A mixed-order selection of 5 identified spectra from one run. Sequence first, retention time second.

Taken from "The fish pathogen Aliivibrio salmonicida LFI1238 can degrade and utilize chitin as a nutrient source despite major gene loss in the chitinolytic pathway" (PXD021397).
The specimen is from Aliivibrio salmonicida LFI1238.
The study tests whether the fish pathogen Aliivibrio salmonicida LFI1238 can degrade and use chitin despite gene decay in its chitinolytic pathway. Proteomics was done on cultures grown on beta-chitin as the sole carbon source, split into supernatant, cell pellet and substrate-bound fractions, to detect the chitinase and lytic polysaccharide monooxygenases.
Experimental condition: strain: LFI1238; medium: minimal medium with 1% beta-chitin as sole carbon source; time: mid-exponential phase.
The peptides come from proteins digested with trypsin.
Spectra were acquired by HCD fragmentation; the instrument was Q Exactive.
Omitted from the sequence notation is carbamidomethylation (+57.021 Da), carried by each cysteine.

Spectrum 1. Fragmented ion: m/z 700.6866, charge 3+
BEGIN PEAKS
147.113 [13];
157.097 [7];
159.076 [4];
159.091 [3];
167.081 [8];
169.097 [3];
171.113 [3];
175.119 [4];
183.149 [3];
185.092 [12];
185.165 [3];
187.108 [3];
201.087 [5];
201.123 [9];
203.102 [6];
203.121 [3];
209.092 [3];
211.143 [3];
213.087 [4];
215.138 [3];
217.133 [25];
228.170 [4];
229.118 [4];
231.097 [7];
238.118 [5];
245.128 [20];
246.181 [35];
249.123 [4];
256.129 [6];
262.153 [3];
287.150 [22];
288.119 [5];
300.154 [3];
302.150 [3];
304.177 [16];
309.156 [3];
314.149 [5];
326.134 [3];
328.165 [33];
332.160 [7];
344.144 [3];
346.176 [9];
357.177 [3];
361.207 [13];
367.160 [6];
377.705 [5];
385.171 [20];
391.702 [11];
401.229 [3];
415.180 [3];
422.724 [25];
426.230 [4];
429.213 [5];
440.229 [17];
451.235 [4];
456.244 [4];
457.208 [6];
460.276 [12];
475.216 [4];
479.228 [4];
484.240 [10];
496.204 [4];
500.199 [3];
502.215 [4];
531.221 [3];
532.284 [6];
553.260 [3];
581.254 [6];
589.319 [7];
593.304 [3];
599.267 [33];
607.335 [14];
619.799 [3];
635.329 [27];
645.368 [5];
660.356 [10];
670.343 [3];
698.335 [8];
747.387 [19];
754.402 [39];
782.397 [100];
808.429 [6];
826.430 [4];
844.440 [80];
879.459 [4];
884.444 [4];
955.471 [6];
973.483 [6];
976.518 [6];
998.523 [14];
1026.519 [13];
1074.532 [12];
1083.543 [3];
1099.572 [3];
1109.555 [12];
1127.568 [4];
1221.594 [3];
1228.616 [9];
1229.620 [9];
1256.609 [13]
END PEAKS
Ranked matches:
#1 FRPSFFPFTEPSAEVDVK (confidence 99%)
Peak assignments: b6+ at 782.397, y8+ at 844.440, a6+ at 754.402, y2+ at 246.181, PFT-H2O internal at 328.165, PSAEVD internal at 599.267, b5+ at 635.329, FP-CO internal at 217.133, y8++ at 422.724, b2-NH3+ at 287.150, EPSA internal at 385.171, FP internal at 245.128, y7+ at 747.387, b7++ at 440.229, b2+ at 304.177, a5+ at 607.335, a8+ at 998.523, b8+ at 1026.519, b10+ at 1256.609, y3+ at 361.207, y1+ at 147.113, b9-H2O+ at 1109.555, y4+ at 460.276, y10+ at 1074.532, PS internal at 185.092, b6++ at 391.702, y6+ at 660.356, PSAEV internal at 484.240, a10+ M+1 at 1229.620, PFT internal at 346.176, EV-CO internal at 201.123, a10+ at 1228.616, PS-H2O internal at 167.081, PSF internal at 332.160, y5+ at 589.319, TE internal at 231.097, PS-CO internal at 157.097, PSA internal at 256.129, y9+ at 973.483, TE-CO internal at 203.102, y9-H2O+ at 955.471, PSA-H2O internal at 238.118, SAE internal at 288.119, PSF-H2O internal at 314.149, AE internal at 201.087, EV internal at 229.118, FT internal at 249.123, TE-H2O internal at 213.087, PSFF internal at 479.228, y2-H2O+ at 228.170, b7+ at 879.459, SA internal at 159.076, y8-H2O+ at 826.430, b9+ at 1127.568, PFTE internal at 475.216, a9+ at 1099.572, AEV internal at 300.154, y11+ at 1221.594, EVD-H2O internal at 326.134, b3+ at 401.229, EVD internal at 344.144, TEPS internal at 415.180, b10-H2O++ at 619.799
Elution time: 45.3 minutes

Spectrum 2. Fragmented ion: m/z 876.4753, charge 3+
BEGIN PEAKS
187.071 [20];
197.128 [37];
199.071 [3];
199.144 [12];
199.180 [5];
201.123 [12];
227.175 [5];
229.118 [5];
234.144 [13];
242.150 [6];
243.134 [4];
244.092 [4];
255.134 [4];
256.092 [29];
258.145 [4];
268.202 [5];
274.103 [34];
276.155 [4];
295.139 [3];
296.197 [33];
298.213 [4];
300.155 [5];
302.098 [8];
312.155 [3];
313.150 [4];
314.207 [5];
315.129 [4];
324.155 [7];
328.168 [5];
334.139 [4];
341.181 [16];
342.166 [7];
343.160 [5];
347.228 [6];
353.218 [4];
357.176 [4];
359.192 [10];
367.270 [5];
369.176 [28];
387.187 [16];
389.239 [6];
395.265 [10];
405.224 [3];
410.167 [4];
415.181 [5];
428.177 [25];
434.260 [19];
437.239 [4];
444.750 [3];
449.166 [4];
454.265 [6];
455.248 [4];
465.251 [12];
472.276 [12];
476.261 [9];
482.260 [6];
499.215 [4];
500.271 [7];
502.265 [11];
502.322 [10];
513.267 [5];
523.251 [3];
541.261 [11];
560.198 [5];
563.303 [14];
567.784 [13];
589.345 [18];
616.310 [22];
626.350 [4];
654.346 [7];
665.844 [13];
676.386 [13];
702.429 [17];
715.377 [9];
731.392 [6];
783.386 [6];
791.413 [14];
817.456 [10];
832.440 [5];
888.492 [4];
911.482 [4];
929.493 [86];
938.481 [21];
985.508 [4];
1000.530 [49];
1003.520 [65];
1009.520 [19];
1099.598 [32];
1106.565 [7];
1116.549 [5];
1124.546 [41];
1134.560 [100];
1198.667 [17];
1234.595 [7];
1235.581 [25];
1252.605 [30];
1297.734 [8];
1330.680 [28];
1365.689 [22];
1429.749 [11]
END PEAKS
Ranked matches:
#1 HGPLALIDADMPVVVVAPTNDLLEK (confidence 99%)
Peak assignments: b11+ at 1134.560, y8+ at 929.493, b10+ at 1003.520, y9+ at 1000.530, PV internal at 197.128, PVV internal at 296.197, y10+ at 1099.598, b13+ at 1330.680, PTND internal at 428.177, b12++ at 616.310, b6+ at 589.345, b7+ at 702.429, y11+ at 1198.667, b13++ at 665.844, b11++ at 567.784, y8++ at 465.251, ID-CO internal at 201.123, VV internal at 199.144, PTNDL internal at 541.261, b14+ at 1429.749, b10++ at 502.265, b8+ at 817.456, PLAL internal at 395.265, y4+ at 502.322, b5+ at 476.261, b14++ at 715.377, y12+ at 1297.734, DAD internal at 302.098, a11+ at 1106.565, PTNDLL internal at 654.346, y3+ at 389.239, y6+ at 731.392, IDAD internal at 415.181, IDA internal at 300.155, LI internal at 227.175, ID internal at 229.118, b11-H2O+ at 1116.549, y7+ at 832.440, MPV internal at 328.168, NDL internal at 343.160, LI-CO internal at 199.180, y2-H2O+ at 258.145, b9+ at 888.492, PTN internal at 313.150, y8-H2O+ at 911.482, b10-H2O+ at 985.508, LAL internal at 298.213, y2+ at 276.155, LE internal at 243.134, b4+ at 405.224, b9++ at 444.750, PTN-H2O internal at 295.139
Likely also present: GESLLQDAFDIESLSK (2+), giving b2+ at 187.071, y2+ at 234.144, b3+ at 274.103, y3+ at 347.228, b4+ at 387.187, y4+ at 434.260, b5+ at 500.271, y5+ at 563.303, y6+ at 676.386, y7+ at 791.413, y8+ at 938.481, y9+ at 1009.520, y10+ at 1124.546, y11+ at 1252.605, y12+ at 1365.689
Elution time: 57.5 minutes

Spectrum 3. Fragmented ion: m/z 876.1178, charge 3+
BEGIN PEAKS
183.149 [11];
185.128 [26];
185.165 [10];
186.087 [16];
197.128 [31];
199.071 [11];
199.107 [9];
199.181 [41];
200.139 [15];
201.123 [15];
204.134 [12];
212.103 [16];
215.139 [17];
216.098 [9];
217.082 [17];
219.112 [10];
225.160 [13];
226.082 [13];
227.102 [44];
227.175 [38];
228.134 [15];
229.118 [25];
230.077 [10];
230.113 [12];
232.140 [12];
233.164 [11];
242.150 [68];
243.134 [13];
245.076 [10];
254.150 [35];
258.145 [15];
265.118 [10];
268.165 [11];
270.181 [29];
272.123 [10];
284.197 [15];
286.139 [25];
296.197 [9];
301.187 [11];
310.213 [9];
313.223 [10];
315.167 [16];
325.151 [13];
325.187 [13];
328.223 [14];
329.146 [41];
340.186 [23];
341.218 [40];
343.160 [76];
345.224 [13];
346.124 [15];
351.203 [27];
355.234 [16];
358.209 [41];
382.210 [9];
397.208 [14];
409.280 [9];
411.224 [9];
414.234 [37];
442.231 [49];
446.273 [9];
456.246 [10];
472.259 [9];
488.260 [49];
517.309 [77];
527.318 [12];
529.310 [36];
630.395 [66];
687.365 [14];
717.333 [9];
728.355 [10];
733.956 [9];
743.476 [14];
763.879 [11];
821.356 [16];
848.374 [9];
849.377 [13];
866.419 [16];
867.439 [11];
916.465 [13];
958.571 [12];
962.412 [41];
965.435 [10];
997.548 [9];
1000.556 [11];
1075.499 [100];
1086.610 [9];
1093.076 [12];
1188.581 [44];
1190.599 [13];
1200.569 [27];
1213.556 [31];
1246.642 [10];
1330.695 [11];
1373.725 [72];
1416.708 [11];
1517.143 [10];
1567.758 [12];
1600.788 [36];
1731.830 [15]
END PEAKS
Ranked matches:
#1 GDIGVIGLAVMGQNLILNMNDHGFK (confidence 99%)
Peak assignments: y9+ at 1075.499, b4+ at 343.160, GLA internal at 242.150, y4+ at 488.260, b5+ at 442.231, y10+ at 1188.581, y8+ at 962.412, NLI internal at 341.218, a5+ at 414.234, y14+ at 1600.788, IGV internal at 270.181, y3+ at 351.203, b3+ at 286.139, IGLA internal at 355.234, y15++ at 866.419, a4+ at 315.167, IGL internal at 284.197, y15+ at 1731.830, a3+ at 258.145, b4-H2O+ at 325.151, y20++ at 1093.076, y13-NH3++ at 763.879, ILNM internal at 472.259, y6+ at 717.333, y7+ at 848.374
Elution time: 66.8 minutes

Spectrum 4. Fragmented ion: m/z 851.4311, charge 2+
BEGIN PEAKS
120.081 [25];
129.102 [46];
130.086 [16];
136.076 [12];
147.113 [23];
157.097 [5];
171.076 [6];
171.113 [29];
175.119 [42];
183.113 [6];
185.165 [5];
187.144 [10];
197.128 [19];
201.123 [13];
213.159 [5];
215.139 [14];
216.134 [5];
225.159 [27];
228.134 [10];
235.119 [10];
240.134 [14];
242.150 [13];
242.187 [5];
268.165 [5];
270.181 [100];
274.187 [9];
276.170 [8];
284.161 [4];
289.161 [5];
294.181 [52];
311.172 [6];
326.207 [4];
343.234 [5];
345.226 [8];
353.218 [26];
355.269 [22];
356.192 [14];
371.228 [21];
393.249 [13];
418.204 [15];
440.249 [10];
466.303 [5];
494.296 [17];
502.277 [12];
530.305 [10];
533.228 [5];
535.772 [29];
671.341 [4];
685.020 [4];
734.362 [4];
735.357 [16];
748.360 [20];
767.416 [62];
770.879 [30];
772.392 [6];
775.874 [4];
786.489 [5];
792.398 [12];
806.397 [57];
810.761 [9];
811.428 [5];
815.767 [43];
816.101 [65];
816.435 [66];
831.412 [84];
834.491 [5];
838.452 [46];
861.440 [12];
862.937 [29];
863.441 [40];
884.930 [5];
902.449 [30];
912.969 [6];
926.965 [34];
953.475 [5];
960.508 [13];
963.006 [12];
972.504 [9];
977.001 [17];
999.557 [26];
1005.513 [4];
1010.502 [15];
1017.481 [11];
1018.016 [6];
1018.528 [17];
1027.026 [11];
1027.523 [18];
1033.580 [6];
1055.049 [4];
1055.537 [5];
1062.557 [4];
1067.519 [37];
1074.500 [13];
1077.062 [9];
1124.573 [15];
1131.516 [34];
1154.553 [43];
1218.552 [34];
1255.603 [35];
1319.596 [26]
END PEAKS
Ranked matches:
#1 IGVLTSGGDAPGM(+15.99)NAAVR (confidence 99%)
Peak assignments: b3+ at 270.181, y8+ at 831.412, y8-CH4SO+ at 767.416, y9-CH4SO+ at 838.452, b13-H2O+ at 1154.553, y1+ at 175.119, y12-CH4SO+ at 1067.519, y14-CH4SO+ at 1255.603, y12+ at 1131.516, y13+ at 1218.552, y9+ at 902.449, b2+ at 171.113, y14+ at 1319.596, GVLT internal at 371.228, y11-CH4SO+ at 1010.502, NAAV internal at 356.192, AAV internal at 242.150, y11+ at 1074.500, y10+ at 1017.481, y5+ at 530.305, y2+ at 274.187, y3+ at 345.226, y10-CH4SO+ at 953.475, b5-H2O+ at 466.303, a3+ at 242.187, y7+ at 734.362
Likely also present: GSINPHTKFESEVYVLSKDEGGR (3+), giving y3+ at 289.161, y4+ at 418.204, y5+ at 533.228, y7+ at 748.360, y8+ at 861.440, y9+ at 960.508
Elution time: 25.1 minutes

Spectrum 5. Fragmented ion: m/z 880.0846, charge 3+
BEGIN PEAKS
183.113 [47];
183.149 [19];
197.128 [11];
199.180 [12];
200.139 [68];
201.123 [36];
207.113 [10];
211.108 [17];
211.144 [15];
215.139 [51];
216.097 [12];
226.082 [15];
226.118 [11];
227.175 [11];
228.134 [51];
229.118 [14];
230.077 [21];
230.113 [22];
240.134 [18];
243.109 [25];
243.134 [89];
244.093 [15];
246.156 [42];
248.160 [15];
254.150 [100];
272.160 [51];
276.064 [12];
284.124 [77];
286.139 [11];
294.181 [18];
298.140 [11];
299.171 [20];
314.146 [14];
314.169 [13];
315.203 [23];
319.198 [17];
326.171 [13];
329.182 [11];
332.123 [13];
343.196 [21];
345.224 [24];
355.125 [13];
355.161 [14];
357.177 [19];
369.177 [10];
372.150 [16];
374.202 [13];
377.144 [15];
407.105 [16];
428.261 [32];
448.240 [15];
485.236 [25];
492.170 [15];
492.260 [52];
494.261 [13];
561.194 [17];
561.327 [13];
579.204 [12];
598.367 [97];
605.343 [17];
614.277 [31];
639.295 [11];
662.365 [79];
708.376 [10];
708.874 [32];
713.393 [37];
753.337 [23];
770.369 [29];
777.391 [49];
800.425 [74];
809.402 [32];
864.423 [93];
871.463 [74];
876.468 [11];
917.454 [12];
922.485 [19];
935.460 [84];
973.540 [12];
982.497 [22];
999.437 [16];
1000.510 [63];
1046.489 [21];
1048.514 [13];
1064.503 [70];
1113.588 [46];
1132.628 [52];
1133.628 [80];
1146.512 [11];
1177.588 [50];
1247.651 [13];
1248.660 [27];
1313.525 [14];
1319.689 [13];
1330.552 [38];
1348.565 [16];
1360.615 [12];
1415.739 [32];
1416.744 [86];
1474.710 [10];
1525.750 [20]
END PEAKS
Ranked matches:
#1 IENQEGVDNFDSILEASDGIM(+15.99)VAR (confidence 99%)
Peak assignments: y6-CH4SO+ at 598.367, y8+ at 864.423, b2+ at 243.134, y9+ at 935.460, y6+ at 662.365, y8-CH4SO+ at 800.425, y9-CH4SO+ at 871.463, y10+ at 1064.503, y10-CH4SO+ at 1000.510, y4+ at 492.260, a2+ at 215.139, y11+ at 1177.588, y7+ at 777.391, y11-CH4SO+ at 1113.588, y2+ at 246.156, b12-H2O+ at 1330.552, y7-CH4SO+ at 713.393, y4-CH4SO+ at 428.261, b5+ at 614.277, b7+ at 770.369, b4+ at 485.236, y3+ at 345.224, b7-NH3+ at 753.337, y10-H2O+ at 1046.489, b3+ at 357.177, y5+ at 605.343, b9+ at 999.437, ENQ internal at 372.150, b12+ at 1348.565, DNFD internal at 492.170, DNF internal at 377.144, LEA internal at 314.169, y9-H2O+ at 917.454, b10+ at 1146.512, a3+ at 329.182, EGV internal at 286.139, y14-H2O+ at 1474.710
Likely also present: ISAAPADPILGLTDEFK (2+), giving b2+ at 201.123, b3+ at 272.160, y2+ at 294.181, b4+ at 343.196, y5+ at 639.295, y7+ at 809.402, y8+ at 922.485, y10+ at 1132.628, y11+ at 1247.651, y13+ at 1415.739
Elution time: 53.2 minutes